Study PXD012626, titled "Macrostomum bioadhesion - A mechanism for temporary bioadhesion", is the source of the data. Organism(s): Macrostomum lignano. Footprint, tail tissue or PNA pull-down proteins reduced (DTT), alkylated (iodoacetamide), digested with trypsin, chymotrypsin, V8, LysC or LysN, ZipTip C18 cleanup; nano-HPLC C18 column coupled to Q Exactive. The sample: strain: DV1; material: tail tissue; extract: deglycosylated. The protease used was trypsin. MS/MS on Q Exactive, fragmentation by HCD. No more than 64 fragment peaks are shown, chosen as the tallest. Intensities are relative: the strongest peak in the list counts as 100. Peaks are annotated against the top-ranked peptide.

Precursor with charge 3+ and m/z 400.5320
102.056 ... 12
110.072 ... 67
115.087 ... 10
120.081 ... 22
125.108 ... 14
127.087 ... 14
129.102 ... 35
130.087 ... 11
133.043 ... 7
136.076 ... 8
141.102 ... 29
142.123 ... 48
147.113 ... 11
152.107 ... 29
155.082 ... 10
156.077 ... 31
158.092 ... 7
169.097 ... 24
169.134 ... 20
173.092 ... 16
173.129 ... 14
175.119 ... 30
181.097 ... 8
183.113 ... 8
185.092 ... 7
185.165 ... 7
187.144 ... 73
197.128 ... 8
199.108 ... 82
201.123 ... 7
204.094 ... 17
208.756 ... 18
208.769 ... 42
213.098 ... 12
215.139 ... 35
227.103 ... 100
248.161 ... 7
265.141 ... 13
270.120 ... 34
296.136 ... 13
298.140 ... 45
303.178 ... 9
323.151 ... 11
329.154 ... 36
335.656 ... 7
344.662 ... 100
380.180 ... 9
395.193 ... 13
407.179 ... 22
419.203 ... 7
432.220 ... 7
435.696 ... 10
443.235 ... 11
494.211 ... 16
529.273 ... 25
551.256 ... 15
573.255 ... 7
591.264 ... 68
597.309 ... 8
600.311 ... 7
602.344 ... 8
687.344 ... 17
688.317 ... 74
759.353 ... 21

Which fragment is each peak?
- 156.077: y1 +H
- 213.098: y2 +G
- 270.120: y3 +G
- 407.179: y4 +H
- 204.094: y4^2
- 494.211: y5 +S
- 591.264: y6 +P
- 296.136: y6^2
- 688.317: y7 +P
- 344.662: y7^2
- 759.353: y8 +A
- 380.180: y8^2
- 329.154: y10^3 +PE
- 215.139: b2 +LT
- 573.255: y6-H2O
- 335.656: y7-H2O^2
- 435.696: y9-H2O^2
- 197.128: b2-H2O
- 187.144: a2
- 141.102: internal-AP-CO
- 169.097: internal-AP
- 181.097: internal-TP-H2O
- 185.092: internal-PS
- 199.108: internal-TP
- 227.103: internal-PE
- 298.140: internal-PEA
- 395.193: internal-PEAP
- 419.203: internal-PPSH
- 102.056: imm. E
- 110.072: imm. H

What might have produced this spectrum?
1. LTPEAPPSHGGH (almost certain, 99%)